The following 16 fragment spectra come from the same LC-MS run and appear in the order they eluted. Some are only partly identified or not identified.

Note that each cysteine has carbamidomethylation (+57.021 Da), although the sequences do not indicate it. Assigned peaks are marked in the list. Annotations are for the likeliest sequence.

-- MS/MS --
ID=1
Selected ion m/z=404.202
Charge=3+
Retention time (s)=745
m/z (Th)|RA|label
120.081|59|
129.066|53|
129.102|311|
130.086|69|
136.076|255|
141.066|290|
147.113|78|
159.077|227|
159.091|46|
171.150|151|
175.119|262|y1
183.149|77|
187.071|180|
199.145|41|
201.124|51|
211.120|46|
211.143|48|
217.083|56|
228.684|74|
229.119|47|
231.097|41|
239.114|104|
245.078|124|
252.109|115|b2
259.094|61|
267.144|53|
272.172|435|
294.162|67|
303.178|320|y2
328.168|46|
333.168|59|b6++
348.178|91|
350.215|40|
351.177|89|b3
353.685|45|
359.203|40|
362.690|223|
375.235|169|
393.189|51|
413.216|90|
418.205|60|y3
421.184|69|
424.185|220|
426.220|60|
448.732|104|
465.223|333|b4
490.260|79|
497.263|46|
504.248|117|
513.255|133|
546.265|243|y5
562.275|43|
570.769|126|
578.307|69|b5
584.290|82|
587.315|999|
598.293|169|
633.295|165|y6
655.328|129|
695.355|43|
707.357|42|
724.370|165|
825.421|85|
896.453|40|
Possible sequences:
1. HNVNISGADQR: firm
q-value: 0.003
Residues the ladder does not order: H1-N2, G7-A8
Likely co-fragmented peptide: ADEATHPDSLR [z=3] - b2 = 187.071, y3 = 375.235, y4 = 490.260, y5 = 587.315, y6 = 724.370, y7 = 825.421, y8 = 896.453

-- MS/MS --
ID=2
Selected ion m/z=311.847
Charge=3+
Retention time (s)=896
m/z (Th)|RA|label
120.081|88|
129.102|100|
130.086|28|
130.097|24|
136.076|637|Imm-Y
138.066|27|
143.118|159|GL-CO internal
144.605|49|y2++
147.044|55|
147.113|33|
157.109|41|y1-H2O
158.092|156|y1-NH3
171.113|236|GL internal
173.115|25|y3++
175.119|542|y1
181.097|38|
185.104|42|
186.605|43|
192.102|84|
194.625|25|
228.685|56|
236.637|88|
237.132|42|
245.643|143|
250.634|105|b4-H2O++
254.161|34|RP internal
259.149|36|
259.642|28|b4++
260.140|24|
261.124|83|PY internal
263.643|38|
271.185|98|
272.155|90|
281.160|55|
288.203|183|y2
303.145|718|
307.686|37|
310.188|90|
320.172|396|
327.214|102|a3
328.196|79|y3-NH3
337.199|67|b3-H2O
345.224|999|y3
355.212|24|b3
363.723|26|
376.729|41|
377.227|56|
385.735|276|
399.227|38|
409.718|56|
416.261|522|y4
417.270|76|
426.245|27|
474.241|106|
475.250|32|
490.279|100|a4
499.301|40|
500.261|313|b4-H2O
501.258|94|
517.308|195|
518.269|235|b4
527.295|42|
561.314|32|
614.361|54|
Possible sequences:
1. TRPYAGLR: fair

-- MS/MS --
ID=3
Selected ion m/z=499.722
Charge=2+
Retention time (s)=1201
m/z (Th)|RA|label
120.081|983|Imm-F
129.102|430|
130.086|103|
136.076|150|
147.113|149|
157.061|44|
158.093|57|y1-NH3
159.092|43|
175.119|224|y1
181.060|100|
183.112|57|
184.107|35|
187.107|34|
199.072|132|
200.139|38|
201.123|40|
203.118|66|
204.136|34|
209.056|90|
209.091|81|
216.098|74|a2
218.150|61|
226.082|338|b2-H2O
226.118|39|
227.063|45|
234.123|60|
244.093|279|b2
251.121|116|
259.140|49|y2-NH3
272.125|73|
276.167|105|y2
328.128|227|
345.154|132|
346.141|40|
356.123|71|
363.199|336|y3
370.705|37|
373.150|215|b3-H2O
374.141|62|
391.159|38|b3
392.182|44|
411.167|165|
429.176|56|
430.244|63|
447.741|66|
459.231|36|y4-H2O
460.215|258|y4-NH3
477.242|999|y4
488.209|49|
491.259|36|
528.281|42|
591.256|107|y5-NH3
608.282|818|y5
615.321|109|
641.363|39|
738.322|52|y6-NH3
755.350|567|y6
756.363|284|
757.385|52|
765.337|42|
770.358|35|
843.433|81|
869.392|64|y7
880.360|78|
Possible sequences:
1. ENFMNSTR: firm
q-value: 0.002
Residues the ladder does not order: none

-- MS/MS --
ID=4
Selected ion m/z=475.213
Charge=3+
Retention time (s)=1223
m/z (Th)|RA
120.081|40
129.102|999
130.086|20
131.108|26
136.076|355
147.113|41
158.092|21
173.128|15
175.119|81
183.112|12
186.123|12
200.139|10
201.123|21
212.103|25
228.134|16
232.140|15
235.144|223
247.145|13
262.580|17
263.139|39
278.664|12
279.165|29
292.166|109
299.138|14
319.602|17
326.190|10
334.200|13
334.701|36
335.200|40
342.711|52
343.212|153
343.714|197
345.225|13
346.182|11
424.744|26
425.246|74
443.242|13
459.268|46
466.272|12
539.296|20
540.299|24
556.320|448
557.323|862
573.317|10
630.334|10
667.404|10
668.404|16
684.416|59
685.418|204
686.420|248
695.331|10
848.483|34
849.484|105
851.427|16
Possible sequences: not identified

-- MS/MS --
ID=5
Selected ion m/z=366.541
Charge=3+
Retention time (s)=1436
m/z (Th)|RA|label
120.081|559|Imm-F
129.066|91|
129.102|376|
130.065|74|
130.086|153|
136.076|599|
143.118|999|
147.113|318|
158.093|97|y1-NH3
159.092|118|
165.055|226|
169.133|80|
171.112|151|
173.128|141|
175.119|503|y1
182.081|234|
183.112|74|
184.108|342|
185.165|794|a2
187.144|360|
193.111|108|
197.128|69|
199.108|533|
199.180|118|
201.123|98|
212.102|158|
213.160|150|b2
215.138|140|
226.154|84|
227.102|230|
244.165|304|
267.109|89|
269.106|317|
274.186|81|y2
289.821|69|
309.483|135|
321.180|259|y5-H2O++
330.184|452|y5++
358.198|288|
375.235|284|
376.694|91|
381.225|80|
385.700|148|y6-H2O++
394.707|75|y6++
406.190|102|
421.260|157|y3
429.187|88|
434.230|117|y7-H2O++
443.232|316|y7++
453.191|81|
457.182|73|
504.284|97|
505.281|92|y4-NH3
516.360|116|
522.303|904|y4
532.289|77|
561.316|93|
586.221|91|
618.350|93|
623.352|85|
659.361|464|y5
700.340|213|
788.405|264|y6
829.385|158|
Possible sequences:
1. LVPEHTFVR: firm
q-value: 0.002
Residues the ladder does not order: L1-V2

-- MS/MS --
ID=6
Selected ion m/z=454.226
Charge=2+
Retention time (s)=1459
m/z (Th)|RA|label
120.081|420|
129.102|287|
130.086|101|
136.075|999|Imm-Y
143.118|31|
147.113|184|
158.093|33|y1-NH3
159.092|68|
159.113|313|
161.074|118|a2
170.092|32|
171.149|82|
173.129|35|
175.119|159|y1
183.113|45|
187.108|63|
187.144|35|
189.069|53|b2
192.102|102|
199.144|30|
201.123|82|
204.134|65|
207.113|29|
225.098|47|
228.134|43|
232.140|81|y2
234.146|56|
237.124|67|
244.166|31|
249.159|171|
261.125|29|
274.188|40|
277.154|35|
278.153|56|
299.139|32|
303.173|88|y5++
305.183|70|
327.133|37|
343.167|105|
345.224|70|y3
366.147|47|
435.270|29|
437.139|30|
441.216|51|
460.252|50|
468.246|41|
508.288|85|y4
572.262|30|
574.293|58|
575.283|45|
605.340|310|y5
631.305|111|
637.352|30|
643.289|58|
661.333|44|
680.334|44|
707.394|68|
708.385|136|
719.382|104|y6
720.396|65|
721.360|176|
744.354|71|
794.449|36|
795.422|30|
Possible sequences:
1. GMNPYIGR: good
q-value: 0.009
Residues the ladder does not order: G1-M2

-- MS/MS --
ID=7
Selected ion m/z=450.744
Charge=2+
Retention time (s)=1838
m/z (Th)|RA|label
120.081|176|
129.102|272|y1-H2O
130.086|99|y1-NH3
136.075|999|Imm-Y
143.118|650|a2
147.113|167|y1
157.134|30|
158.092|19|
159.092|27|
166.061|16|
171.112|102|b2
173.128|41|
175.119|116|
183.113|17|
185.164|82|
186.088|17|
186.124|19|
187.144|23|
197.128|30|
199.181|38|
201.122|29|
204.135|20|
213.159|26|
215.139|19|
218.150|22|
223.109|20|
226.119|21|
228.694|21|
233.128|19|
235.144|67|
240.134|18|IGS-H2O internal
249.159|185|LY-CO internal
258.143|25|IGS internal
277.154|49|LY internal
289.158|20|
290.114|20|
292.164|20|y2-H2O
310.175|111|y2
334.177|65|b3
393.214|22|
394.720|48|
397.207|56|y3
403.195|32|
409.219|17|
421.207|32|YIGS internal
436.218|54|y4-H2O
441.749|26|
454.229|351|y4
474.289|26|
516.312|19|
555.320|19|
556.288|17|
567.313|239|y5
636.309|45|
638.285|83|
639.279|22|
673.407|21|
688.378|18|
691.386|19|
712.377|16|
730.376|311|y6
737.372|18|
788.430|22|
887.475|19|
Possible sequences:
1. GLYIGSYK: good
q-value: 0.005
Residues the ladder does not order: G1-L2

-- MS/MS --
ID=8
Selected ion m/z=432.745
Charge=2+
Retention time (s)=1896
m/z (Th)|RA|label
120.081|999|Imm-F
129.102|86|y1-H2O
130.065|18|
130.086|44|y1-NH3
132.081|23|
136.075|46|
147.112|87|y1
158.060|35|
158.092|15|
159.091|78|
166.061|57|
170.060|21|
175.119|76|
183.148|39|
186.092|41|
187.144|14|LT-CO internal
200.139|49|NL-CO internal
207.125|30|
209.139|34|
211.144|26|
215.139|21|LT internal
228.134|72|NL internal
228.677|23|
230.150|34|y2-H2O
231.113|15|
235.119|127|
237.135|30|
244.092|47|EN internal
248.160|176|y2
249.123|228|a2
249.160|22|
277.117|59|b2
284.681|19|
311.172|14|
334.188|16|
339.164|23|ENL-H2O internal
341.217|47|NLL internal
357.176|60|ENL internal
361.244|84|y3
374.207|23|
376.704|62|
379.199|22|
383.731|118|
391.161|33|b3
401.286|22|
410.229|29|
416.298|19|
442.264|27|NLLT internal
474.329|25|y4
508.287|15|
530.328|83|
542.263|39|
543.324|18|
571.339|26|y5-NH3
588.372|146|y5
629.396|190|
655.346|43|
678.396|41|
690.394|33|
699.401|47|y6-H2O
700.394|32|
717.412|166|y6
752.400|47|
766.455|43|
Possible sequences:
1. FENLLTK: tentative
2. FENLITK: tentative
Leucine and isoleucine cannot be told apart here.

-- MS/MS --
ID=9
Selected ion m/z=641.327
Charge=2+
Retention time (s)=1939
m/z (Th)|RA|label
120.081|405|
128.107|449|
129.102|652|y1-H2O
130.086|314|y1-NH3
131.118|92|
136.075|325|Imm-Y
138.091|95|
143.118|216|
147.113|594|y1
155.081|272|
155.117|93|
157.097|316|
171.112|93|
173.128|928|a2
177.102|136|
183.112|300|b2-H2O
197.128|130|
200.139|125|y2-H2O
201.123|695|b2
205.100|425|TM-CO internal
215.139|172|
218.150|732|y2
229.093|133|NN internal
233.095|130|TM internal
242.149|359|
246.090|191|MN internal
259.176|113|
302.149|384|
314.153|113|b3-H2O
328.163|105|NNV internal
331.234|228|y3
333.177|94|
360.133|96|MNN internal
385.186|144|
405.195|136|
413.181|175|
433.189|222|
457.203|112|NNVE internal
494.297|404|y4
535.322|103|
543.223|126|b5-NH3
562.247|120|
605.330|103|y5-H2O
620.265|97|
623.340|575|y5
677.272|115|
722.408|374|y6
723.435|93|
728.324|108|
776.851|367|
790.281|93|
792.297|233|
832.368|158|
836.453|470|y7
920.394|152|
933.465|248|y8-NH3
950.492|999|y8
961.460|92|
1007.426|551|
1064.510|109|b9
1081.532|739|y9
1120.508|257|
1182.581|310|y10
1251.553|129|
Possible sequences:
1. VTMNNVEYLAK: firm
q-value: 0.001
Residues the ladder does not order: none

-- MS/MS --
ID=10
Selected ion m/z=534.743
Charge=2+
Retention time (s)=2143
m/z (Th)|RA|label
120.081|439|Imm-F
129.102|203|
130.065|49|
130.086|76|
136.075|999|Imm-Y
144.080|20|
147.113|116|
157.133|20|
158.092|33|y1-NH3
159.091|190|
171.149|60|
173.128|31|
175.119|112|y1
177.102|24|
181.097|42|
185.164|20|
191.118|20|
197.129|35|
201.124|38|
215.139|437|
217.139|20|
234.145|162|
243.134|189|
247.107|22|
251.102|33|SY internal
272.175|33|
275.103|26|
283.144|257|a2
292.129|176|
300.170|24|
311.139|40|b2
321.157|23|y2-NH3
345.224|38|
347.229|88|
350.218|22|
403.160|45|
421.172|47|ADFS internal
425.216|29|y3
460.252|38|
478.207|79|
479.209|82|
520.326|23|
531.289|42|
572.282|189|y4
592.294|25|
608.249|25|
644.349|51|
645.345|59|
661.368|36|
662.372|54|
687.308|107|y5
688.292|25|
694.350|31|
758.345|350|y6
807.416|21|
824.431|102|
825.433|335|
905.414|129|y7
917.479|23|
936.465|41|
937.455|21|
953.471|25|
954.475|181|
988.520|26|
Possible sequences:
1. YFADFSYR: good
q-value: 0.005
Residues the ladder does not order: S6-Y7

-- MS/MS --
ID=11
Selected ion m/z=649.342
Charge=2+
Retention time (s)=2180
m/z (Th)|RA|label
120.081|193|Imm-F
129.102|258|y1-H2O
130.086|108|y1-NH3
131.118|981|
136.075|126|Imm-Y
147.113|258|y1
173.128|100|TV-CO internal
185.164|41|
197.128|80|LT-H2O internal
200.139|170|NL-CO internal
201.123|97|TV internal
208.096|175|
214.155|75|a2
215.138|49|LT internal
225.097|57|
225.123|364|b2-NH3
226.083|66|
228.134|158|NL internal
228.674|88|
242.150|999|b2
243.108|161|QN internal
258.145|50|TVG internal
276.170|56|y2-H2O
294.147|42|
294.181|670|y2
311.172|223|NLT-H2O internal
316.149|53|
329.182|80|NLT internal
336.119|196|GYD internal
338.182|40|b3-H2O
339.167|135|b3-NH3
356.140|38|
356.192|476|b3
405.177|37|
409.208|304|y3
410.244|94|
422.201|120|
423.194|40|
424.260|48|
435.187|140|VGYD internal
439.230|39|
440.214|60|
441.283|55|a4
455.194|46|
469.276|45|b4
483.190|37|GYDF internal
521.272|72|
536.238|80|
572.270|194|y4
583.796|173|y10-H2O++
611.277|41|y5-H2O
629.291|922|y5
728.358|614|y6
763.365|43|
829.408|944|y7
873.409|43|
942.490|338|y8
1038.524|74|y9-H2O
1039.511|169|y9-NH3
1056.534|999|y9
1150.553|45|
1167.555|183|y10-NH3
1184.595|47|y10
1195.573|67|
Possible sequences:
1. LQNLTVGYDFK: firm
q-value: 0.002
Residues the ladder does not order: none

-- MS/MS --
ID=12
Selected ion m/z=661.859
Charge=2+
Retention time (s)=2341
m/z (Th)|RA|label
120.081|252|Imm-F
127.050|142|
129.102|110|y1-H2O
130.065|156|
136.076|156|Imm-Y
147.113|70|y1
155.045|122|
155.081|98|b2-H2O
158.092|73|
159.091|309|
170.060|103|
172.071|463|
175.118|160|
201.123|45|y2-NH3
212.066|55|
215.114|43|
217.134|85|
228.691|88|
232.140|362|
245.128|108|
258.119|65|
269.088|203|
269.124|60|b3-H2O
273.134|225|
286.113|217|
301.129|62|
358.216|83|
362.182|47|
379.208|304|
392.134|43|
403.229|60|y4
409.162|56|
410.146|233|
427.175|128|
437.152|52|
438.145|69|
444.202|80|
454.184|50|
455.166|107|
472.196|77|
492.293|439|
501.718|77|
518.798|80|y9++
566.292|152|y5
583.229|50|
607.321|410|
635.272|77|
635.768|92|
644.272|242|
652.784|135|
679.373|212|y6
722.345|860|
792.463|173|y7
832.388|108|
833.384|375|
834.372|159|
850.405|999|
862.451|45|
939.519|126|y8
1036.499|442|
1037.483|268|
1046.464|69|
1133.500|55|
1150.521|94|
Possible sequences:
1. ATNPFLIYNAAK: good
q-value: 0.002
Residues the ladder does not order: A1-N3, N9-A11

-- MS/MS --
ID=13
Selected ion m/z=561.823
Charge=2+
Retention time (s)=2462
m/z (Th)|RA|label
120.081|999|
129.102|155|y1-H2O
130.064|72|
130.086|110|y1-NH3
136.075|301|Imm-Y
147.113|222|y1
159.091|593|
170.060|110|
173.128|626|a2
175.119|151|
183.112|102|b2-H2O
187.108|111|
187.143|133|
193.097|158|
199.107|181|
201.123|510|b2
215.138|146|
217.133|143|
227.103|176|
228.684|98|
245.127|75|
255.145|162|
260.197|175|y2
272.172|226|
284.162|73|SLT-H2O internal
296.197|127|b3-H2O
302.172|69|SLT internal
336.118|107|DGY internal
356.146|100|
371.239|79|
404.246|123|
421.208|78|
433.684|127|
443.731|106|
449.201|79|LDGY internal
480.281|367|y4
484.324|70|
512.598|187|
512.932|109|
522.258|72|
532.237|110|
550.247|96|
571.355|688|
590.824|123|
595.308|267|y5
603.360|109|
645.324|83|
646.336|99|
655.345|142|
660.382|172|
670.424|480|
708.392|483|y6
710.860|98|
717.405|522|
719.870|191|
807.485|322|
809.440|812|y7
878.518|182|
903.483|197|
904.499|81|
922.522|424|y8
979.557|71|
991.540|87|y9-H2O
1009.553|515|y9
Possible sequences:
1. LSLTLDGYIK: firm
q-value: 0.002
Residues the ladder does not order: G7-Y8

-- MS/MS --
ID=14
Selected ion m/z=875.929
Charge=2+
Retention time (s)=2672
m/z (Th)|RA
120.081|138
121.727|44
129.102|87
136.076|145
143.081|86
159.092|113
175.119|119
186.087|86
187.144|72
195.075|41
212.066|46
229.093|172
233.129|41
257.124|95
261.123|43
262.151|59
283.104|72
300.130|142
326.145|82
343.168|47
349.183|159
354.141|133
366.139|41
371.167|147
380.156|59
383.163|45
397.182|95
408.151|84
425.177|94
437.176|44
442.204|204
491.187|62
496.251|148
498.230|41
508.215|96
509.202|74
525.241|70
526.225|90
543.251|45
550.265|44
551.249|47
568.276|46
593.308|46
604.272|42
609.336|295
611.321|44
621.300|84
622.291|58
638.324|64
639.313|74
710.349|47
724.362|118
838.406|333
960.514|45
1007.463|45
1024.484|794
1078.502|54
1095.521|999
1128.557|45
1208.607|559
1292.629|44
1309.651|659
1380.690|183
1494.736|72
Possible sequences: no reliable match

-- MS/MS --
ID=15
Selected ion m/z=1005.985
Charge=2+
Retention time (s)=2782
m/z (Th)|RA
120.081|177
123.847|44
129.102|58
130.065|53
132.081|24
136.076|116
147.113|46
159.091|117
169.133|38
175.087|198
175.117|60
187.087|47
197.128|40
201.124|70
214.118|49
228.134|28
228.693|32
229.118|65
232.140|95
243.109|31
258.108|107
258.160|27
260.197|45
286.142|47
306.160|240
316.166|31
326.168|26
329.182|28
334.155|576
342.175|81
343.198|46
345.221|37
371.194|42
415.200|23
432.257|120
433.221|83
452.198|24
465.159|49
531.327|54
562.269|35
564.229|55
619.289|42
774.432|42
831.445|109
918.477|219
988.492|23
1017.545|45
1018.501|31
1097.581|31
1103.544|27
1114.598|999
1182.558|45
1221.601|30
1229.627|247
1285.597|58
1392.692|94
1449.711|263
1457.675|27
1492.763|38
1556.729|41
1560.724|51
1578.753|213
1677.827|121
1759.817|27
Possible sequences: not identified

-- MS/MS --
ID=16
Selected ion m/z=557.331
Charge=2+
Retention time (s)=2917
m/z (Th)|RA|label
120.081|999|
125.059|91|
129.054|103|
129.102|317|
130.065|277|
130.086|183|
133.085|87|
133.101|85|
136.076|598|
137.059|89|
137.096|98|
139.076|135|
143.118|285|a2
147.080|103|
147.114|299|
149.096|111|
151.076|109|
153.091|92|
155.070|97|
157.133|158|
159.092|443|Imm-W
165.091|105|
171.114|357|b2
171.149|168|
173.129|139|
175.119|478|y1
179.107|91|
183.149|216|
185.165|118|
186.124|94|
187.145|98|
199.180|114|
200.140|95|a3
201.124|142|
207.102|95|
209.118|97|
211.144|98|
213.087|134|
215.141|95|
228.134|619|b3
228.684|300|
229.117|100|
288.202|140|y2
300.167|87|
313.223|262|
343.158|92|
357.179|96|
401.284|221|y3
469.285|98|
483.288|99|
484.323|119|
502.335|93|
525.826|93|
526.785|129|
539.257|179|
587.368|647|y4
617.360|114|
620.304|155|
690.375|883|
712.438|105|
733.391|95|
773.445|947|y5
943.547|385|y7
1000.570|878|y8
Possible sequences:
1. LGGLWWLLR: firm
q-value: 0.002
Residues the ladder does not order: none

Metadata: Digestion was done with trypsin. Recorded with HCD fragmentation (instrument: Q Exactive HF).